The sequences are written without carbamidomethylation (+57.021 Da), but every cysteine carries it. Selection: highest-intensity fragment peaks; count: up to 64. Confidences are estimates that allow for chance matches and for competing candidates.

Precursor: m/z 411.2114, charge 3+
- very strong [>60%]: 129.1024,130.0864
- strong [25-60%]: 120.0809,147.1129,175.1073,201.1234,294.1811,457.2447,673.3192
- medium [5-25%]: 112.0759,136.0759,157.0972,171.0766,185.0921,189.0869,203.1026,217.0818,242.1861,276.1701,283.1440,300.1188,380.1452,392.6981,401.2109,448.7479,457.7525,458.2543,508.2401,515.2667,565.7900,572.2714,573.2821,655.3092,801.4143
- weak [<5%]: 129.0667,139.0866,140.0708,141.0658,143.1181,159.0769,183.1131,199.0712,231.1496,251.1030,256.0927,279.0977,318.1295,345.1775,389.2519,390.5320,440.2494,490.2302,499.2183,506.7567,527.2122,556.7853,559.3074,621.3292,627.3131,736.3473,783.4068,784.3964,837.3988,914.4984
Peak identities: 129.1024: y1-H2O; 130.0864: y1-NH3; 673.3192: y5; 120.0809: imm. F; 147.1129: y1; 294.1811: y2; 175.1073: a2; 457.2447: y3; 801.4143: y6; 136.0759: imm. Y; 217.0818: int(TD); 380.1452: int(TDY); 457.7525: y7 2+; 401.2109: y6 2+; 572.2714: y4; 515.2667: y8 2+; 203.1026: b2; 655.3092: y5-H2O; 242.1861: int(LK); 185.0921: b2-H2O; 392.6981: y6-NH3 2+; 189.0869: int(TD-CO); 565.7900: y9 2+; 448.7479: y7-H2O 2+; 508.2401: int(KTDY); 300.1188: b3-H2O; 276.1701: y2-H2O; 914.4984: y7; 345.1775: int(KTD); 783.4068: y6-H2O; 199.0712: int(TD-H2O); 318.1295: b3; 279.0977: int(DY); 506.7567: y8-NH3 2+; 527.2122: int(TDYF); 556.7853: y9-H2O 2+; 251.1030: int(DY-CO); 559.3074: b5
Proposed peptide: TTDLKTDYFK - very strong, 99%
Chemical formula: C56H86N12O19 | Monoisotopic mass: 1230.6132 Da | Precursor error: -0.7 ppm

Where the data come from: Sample conditions: run type: standard. Fragmentation = HCD. Material: synthetic peptides.